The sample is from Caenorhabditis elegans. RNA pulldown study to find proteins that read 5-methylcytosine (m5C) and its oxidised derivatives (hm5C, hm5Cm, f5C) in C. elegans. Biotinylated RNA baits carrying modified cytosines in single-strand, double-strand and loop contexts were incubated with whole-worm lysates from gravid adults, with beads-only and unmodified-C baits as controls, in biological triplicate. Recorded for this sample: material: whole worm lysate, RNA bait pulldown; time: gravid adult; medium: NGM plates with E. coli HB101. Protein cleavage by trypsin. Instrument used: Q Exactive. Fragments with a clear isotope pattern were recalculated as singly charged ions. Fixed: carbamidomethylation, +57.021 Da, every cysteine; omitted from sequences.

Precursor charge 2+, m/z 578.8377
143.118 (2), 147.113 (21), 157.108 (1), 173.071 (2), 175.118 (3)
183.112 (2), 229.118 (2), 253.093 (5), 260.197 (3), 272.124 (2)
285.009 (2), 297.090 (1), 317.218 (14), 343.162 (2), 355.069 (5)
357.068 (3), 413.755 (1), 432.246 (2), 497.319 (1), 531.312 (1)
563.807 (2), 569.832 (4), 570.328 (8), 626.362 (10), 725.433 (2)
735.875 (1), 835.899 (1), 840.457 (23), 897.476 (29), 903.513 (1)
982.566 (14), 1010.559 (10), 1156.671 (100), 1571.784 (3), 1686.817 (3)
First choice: RQIVEVDGIK (firm, 99%)
Modifications: none
Chemical formula: C50H89N15O16
Theoretical neutral mass: 1155.6612 Da
Error: -0.3 ppm
Backbone bonds with an ion: 6 of 9
From protein: Guanyl-specific ribonuclease pgl-3 (pgl-3, G5EBV6)
Taxon: Caenorhabditis elegans
Measured neutral mass: 1155.661 Da
Stretches of unproven order: R1-V4
Annotated peaks:
* 147.113 = y1
* 229.118 = int. VE
* 260.197 = y2
* 272.124 = int. VDG
* 317.218 = y3
* 432.246 = y4
* 497.319 = b4
* 531.312 = y5
* 569.832 = prec-18^2
* 570.328 = prec-17^2
* 626.362 = b5
* 725.433 = b6
* 840.457 = b7
* 897.476 = b8
* 982.566 = y9-18
* 1010.559 = b9
* 1156.671 = prec